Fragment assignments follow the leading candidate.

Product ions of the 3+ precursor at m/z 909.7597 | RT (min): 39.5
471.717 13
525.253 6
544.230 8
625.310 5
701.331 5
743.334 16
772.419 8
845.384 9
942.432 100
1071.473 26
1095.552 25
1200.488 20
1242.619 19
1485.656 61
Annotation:
701.33: y5
845.38: y7
942.43: y8
471.72: y8(2+)
1071.47: y9
1485.66: y13
743.33: y13(2+)
525.25: b6
1095.55: b12
1242.62: b13
544.23: int(PSTEE)
Best match: GPPAAMVTGLEAFPSTEEPGSSFEYR
Confidence: fairly high, 90%
Modifications: none; Calculated monoisotopic mass: 2726.2534 Da; Share of listed intensity explained: 90%; Bond coverage: 7 of 25; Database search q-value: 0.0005; Precursor neutral mass: 2726.257 Da; Residues the ladder does not order: G1-M6, V7-A12, P14-E17, G20-S21, S22-R26

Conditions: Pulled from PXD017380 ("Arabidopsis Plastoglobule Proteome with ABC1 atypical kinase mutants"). Sampled organism(s): Arabidopsis thaliana. Conditions of this sample: strain: Col-0; time: 2.5 weeks growth; medium: soil, 16 hour photoperiod. For digestion, trypsin was used. Acquisition instrument: Q Exactive.